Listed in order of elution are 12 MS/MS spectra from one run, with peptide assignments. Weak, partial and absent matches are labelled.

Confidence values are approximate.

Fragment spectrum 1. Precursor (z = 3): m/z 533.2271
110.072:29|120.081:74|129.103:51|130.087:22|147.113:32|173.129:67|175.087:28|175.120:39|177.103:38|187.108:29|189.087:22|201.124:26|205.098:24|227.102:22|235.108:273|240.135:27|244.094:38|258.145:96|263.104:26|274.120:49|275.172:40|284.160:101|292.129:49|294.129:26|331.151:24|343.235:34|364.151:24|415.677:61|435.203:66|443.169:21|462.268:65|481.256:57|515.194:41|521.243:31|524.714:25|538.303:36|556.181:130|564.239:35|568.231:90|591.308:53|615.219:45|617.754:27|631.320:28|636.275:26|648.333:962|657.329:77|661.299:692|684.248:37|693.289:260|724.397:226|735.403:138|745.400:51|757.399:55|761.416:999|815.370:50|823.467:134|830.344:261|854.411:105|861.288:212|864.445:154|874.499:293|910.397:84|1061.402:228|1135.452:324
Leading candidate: unknown

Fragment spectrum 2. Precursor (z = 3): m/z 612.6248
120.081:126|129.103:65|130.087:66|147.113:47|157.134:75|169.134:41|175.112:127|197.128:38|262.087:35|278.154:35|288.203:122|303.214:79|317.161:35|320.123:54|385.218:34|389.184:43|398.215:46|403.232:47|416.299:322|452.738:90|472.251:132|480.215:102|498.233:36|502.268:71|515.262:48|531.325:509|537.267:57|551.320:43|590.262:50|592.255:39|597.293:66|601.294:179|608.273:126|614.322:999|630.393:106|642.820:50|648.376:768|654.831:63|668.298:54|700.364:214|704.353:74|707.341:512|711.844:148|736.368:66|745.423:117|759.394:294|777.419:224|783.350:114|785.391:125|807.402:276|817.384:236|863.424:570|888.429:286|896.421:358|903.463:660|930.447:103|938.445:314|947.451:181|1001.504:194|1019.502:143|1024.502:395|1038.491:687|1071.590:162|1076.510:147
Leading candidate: TTFDSIM[Oxidation]KC[Trioxidation]DVDIRK (fairly high)
Formula: C75H126N20O29S2
Monoisotopic mass: 1834.8441 Da
Precursor mass error: +4.6 ppm
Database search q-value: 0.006
What each peak is:
mz,ion
120.081,immonium F
129.103,y1-H2O
130.087,y1-NH3
147.113,y1
303.214,y2
385.218,internal DIR
416.299,y3
531.325,y4
630.393,y5
642.820,y10^2
745.423,y6
817.384,y13^2
896.421,y7
1024.502,y8

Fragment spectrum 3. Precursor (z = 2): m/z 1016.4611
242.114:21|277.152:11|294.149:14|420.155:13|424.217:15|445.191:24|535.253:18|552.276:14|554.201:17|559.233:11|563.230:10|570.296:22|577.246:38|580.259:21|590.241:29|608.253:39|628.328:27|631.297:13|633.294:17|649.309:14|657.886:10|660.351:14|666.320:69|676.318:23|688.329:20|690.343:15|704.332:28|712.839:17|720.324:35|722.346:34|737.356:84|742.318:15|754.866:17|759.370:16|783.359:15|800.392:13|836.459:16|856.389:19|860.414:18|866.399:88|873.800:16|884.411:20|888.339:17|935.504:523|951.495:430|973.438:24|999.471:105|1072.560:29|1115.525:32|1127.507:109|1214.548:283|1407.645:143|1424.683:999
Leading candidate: STAC[Carbamidomethyl]STPLSNFEANQNYK (high)
Formula: C85H130N24O32S
Monoisotopic mass: 2030.9004 Da
Precursor mass error: +3.6 ppm
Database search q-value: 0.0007
What each peak is:
mz,ion
242.114,b3-H2O
420.155,b4
424.217,y3
535.253,y4-NH3
552.276,y4
666.320,y5
688.329,internal PLSNFE
704.332,y12-NH3^2
712.839,y12^2
720.324,y6-NH3
737.356,y6
866.399,y7
1127.507,y9
1214.548,y10
1407.645,y12-NH3
1424.683,y12

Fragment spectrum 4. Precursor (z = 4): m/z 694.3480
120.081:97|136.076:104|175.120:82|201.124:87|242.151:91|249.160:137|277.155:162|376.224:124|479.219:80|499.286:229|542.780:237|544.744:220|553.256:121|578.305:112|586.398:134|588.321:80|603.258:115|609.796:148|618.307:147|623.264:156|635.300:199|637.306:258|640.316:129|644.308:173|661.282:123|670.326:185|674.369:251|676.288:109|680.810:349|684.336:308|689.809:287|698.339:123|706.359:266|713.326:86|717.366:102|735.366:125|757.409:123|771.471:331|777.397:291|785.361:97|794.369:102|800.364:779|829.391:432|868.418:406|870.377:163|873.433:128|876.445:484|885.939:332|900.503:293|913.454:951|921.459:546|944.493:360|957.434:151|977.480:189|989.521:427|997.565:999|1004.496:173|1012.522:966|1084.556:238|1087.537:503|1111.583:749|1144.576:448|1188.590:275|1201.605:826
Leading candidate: QLHNTHWGMIC[Carbamidomethyl]PAETPEGQAVGLVK isolated at M+1 (fairly high)
Formula: C121H189N35O36S2
Monoisotopic mass: 2772.3476 Da
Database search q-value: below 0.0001
What each peak is:
mz,ion
242.151,b2
479.219,b8-NH3^2
499.286,y10^2
544.744,b9-NH3^2
553.256,b9^2
586.398,y6
609.796,b10^2
680.810,b11-H2O^2
689.809,b11^2
771.471,y8
900.503,y9
957.434,b8-NH3
997.565,y10

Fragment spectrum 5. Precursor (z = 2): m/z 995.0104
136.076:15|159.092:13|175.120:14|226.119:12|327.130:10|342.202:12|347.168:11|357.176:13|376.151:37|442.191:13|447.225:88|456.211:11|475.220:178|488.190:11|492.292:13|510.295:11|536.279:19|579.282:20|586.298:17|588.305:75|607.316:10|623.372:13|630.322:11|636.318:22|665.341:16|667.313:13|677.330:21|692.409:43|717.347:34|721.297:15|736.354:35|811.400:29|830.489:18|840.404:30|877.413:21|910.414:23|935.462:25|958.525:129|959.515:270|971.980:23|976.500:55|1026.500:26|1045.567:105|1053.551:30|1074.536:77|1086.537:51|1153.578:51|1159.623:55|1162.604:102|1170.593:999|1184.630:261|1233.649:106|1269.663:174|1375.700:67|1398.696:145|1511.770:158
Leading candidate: IQN[Deamidated]AIM[Oxidation]AANPVLEAFGNAK (medium) / IQ[Deamidated]NAIM[Oxidation]AANPVLEAFGNAK (very low)
What each peak is, assuming the first:
mz,ion
357.176,b3
536.279,y5
607.316,y6
736.354,y7
1045.567,y10
1159.623,y11

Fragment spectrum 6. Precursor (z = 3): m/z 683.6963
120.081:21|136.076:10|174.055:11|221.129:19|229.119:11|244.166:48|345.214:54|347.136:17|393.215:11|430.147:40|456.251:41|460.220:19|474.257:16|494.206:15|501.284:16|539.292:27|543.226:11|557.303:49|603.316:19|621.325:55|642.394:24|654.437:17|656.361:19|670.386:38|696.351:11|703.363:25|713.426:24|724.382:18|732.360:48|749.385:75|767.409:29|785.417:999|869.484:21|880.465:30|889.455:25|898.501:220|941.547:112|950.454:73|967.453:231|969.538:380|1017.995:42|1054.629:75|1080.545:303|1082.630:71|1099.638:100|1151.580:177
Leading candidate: ERGITIDIALW[Dioxidation]QFETPK (fairly high)
Formula: C93H145N23O29
Monoisotopic mass: 2048.0579 Da
Precursor mass error: +4.5 ppm
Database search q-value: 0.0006
What each peak is:
mz,ion
120.081,immonium F
229.119,y4-NH3^2
244.166,y2
345.214,y3
347.136,internal W[Dioxidation]Q
393.215,b7^2
460.220,internal LW[Dioxidation]Q
474.257,y4
494.206,internal W[Dioxidation]QF
539.292,b5-H2O
557.303,b5
603.316,y5-H2O
621.325,y5
642.394,a6
670.386,b6
732.360,y6-NH3
749.385,y6
767.409,b7-H2O
785.417,b7
898.501,b8
941.547,a9
967.453,y7
969.538,b9
1054.629,a10
1080.545,y8
1082.630,b10
1151.580,y9

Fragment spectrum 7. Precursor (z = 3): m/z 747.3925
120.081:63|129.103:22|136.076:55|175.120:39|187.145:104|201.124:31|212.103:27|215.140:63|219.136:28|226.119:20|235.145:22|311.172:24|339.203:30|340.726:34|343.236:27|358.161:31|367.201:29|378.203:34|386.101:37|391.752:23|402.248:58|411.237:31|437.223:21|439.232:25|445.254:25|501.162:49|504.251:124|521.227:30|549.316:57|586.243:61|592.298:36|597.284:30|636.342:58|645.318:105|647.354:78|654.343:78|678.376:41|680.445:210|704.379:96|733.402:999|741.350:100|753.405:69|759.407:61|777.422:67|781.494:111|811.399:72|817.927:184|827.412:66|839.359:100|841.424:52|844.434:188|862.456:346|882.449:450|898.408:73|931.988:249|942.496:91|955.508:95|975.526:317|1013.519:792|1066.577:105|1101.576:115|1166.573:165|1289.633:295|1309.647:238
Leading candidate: no peptide assigned

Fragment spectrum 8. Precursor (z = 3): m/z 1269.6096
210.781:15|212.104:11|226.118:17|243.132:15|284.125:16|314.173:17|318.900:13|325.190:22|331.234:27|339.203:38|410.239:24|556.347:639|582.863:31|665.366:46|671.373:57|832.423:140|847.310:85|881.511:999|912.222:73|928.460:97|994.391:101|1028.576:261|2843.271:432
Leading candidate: ALEQLNYLGALDDEGELSPEGESM[Oxidation]AEFPLDPQLAK isolated at M+1 (low)
What each peak is:
mz,ion
226.118,internal PQ
243.132,internal LE
284.125,internal PEG
314.173,b3
331.234,y3
339.203,internal PQL
410.239,internal PQLA
556.347,y5
671.373,y6
832.423,b7
881.511,y8
1028.576,y9
2843.271,y27-H2O

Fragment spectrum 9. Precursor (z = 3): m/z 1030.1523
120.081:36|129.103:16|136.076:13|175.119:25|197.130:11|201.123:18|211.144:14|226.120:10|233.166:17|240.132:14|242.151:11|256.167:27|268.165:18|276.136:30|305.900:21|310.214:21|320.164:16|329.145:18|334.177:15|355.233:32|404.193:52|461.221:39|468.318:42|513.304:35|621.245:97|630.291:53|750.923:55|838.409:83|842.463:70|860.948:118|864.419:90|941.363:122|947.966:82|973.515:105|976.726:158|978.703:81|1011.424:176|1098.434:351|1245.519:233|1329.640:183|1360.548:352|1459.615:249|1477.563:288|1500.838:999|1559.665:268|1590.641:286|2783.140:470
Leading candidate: TAFQEALDAAGDKLVVVDFSATW[Dioxidation]C[Carbamidomethyl]GPC[Carbamidomethyl]K (low)
What each peak is:
mz,ion
120.081,immonium F
129.103,y1-H2O
320.164,b3
404.193,y3
461.221,y4
621.245,y5
630.291,b6-H2O
1011.424,y8
1098.434,y9
1245.519,y10
1360.548,y11
1459.615,y12

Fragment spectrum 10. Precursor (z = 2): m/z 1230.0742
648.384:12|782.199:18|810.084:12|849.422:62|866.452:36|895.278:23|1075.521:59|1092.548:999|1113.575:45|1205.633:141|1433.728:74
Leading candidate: VFIM[Oxidation]DDC[Carbamidomethyl]EDLIPEW[Dioxidation]LNFVR (low)
What each peak is:
mz,ion
648.384,y5
849.422,y6-NH3
866.452,y6
1075.521,y8-NH3
1092.548,y8
1205.633,y9

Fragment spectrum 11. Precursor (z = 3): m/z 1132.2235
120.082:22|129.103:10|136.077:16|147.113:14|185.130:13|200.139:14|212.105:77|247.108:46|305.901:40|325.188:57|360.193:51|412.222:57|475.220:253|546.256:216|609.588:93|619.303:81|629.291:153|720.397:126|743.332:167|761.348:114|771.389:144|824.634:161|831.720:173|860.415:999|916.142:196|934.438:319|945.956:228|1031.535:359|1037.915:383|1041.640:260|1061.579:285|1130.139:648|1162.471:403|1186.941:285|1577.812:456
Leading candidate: [Delta:H(2)C(2)]-YGLDATNVGDEGGFAPNISGATEALDLLM[Oxidation]EAIK (low)
What each peak is:
mz,ion
120.082,immonium F
129.103,y1-H2O
136.077,immonium Y
147.113,y1
185.130,internal AL
212.105,internal PN
247.108,b2
325.188,internal PNI
360.193,b3
412.222,internal PNIS
475.220,b4
546.256,b5
629.291,b6-H2O
720.397,y6
743.332,b7-H2O
761.348,b7
860.415,b8
1577.812,y15

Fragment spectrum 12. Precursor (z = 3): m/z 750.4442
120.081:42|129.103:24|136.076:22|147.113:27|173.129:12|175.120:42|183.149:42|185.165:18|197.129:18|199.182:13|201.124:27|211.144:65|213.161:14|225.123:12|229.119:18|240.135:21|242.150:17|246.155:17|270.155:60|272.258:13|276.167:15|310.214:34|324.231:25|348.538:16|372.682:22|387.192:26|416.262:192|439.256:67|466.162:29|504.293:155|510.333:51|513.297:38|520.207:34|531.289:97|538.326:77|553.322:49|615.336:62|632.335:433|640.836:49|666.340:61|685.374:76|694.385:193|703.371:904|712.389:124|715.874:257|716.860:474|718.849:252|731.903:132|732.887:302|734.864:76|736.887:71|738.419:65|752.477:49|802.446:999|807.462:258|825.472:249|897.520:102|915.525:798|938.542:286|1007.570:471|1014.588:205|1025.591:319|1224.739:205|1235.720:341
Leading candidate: PLLDVSSLISPLVLVATDVAAR (high)
Formula: C102H177N25O31
Monoisotopic mass: 2248.3042 Da
Precursor mass error: +2.9 ppm
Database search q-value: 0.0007
What each peak is:
mz,ion
173.129,internal SL-CO
175.120,y1
183.149,a2
185.165,internal LV-CO
201.124,internal SL
211.144,b2
213.161,internal LV
229.119,internal LD
242.150,internal VAA
246.155,y2
310.214,internal PLV
324.231,b3
416.262,y4
439.256,b4
510.333,a5
531.289,y5
538.326,b5
632.335,y6
685.374,y7-H2O
694.385,b7-H2O
703.371,y7
712.389,b7
802.446,y8
807.462,b8-H2O
825.472,b8
897.520,y9-H2O
915.525,y9
938.542,b9
1007.570,b10-H2O
1014.588,y10
1025.591,b10
1224.739,y12
1235.720,b12

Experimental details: Species listed for the study: Homo sapiens and Toxoplasma gondii RH. Experimental condition: strain: RH AP2XII-1 mAID / AP2XI-2 mAID; material: infected human foreskin fibroblast cells; genotype: AP2XII-1 and AP2XI-2 conditional double knockdown (auxin-inducible degron); treatment: indole-3-acetic acid (AP2 depletion); time: 48 h; medium: DMEM with 10% fetal bovine serum. Digestion of the proteins employed trypsin. These spectra were measured on Q Exactive HF.